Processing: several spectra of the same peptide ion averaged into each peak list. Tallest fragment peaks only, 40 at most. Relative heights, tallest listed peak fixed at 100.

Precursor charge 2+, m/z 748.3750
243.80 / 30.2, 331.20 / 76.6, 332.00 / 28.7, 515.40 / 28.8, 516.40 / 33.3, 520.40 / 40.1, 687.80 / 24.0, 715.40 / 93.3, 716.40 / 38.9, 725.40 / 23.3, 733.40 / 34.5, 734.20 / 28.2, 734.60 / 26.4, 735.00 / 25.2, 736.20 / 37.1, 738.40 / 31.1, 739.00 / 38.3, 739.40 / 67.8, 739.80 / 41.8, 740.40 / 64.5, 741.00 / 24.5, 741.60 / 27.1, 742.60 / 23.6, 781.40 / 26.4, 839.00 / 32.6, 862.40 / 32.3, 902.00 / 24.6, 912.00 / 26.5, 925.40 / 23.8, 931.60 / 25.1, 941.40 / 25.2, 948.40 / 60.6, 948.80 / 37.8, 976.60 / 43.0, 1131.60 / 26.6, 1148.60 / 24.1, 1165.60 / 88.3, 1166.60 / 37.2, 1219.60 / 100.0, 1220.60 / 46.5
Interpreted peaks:
ion	m/z
y3 +SPK	331.20
y5 +AL	515.40
y7 +AE	715.40
y8 +F	862.40
y9 +N	976.60
y11 +DQ	1219.60
b4	520.40
b6 +NF	781.40
b10	1165.60
b10-NH3	1148.60
parent-H2O^2	739.40
y7 13C	716.40
b10 13C	1166.60
y11 13C	1220.60
Likeliest peptide: IYDQNFAEALSPK
Reliability: 0.99
Modified residues: none | Formula: C68H102N16O22 | Monoisotopic mass: 1494.7355 Da | Backbone bonds with an ion: 6 of 12

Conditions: Sample origin: Danio rerio. Peptides were fragmented with CID. Fragment masses are of low resolution, good to about 0.5 m/z.